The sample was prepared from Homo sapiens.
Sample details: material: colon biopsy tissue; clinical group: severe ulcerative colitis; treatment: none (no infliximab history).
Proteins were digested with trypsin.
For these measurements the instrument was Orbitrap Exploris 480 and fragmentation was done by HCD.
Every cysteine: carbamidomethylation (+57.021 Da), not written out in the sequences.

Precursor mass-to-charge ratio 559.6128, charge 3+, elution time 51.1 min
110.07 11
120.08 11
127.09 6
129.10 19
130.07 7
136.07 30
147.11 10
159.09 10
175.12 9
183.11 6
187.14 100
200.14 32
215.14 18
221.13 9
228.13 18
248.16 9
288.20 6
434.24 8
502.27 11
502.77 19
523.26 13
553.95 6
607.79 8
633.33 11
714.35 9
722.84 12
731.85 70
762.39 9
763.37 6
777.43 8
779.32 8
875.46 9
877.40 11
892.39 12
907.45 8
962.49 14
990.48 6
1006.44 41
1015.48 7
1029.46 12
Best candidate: TLTFDHSLEAQWTK
Match probability: 99%
Modified residues: none | Calculated mass: 1675.8206 Da | Matched intensity: 52% | Backbone bonds with an ion: 9 of 13 | From protein: Procathepsin L (CTSL, P07711) | Protein positions: 18-31 | Precursor neutral mass: 1675.817 Da | Termini: one end was not made by the enzyme | Residues whose order the peaks leave open: T1-L2, T3-F4, D5-H6, A10-Q11
Peaks accounted for: imm. H at 110.07; imm. F at 120.08; y(1)-H2O+ at 129.10; y(1)+ at 147.11; imm. W at 159.09; a(2)+ at 187.14; b(2)+ at 215.14; y(2)+ at 248.16; y(3)+ at 434.24; y(10)++ at 607.79; y(5)+ at 633.33; y(12)-H2O++ at 722.84; y(12)++ at 731.85; y(6)+ at 762.39; y(7)+ at 875.46; y(8)+ at 962.49